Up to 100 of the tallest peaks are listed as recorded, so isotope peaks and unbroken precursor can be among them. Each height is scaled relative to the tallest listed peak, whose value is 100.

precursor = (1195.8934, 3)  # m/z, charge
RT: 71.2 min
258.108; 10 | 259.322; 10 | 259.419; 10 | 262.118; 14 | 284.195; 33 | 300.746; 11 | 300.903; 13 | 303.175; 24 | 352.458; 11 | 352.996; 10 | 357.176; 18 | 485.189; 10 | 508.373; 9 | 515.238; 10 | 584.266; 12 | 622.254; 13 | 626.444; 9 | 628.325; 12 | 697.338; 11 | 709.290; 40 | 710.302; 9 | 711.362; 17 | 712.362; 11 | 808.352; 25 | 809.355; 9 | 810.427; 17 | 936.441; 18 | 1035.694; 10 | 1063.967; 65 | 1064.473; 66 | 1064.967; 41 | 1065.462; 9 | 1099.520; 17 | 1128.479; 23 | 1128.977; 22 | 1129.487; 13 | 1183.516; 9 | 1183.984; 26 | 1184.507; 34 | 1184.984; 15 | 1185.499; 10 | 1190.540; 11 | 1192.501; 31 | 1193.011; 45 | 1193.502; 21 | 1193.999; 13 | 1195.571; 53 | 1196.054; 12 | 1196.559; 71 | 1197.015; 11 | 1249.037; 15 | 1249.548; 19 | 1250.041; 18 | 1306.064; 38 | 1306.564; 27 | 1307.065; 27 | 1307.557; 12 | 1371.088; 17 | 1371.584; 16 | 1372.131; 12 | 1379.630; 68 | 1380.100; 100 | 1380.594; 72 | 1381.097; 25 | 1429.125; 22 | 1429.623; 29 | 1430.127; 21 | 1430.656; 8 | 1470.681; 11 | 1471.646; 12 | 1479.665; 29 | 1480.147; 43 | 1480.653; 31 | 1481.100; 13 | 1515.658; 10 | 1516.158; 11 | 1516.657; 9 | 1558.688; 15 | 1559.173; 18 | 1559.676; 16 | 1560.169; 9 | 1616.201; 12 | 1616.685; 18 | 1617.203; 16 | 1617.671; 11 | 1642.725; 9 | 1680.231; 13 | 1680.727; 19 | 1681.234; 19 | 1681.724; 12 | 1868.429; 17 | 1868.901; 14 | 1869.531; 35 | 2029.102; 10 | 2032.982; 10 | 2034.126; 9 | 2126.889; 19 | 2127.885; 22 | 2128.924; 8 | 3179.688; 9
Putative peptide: LLGADSATVFNIQEPEEETANQEYKVSSCEQR
Assignment confidence: 99%
Mods: none
Elemental formula: C151H237N41O58S
Calculated mass: 3584.6577 Da
Share of listed intensity explained: 56%
Backbone bonds with an ion: 20 of 31
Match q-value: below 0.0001
Source protein: Palladin (PALLD, Q8WX93)
Species: Homo sapiens
Measured neutral mass: 3584.658 Da
Marked peaks: 258.108 int QE; 262.118 int FN; 284.195 b3; 303.175 y2; 622.254 y5; 628.325 b7; 709.290 y6; 711.362 b8-H2O; 712.362 b8-H2O M+1; 808.352 y7; 809.355 y7 M+1; 810.427 b9-H2O; 936.441 y8; 1063.967 y18++; 1064.473 y18++ M+1; 1064.967 y18++ M+2; 1065.462 y18++ M+3; 1099.520 y9; 1128.479 y19++; 1128.977 y19++ M+1; 1129.487 y19++ M+2; 1183.516 y20-H2O++; 1183.984 y20-NH3++; 1192.501 y20++; 1193.011 y20++ M+1; 1193.502 y20++ M+2; 1193.999 y20++ M+3; 1249.037 y21++; 1249.548 y21++ M+1; 1250.041 y21++ M+2; 1306.064 y22++; 1306.564 y22++ M+1; 1307.065 y22++ M+2; 1307.557 y22++ M+3; 1371.088 y23-NH3++; 1371.584 y23-NH3++ M+1; 1379.630 y23++; 1429.125 y24++; 1429.623 y24++ M+1; 1430.127 y24++ M+2; 1430.656 b26-NH3++; 1470.681 y12; 1479.665 y25++; 1558.688 y27++; 1616.201 y28++; 1642.725 y14; 1680.231 y30++; 1680.727 y30++ M+1; 1681.234 y30++ M+2; 1681.724 y30++ M+3; 2126.889 y18; 2127.885 y18 M+1

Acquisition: Organism of origin: Homo sapiens. Recorded for this sample: strain: HEK293; material: cell lysate; extract: GFP-Trap affinity pull-down. Digest: trypsin. The mass spectrometer used was Q Exactive HF-X, with HCD as the fragmentation method.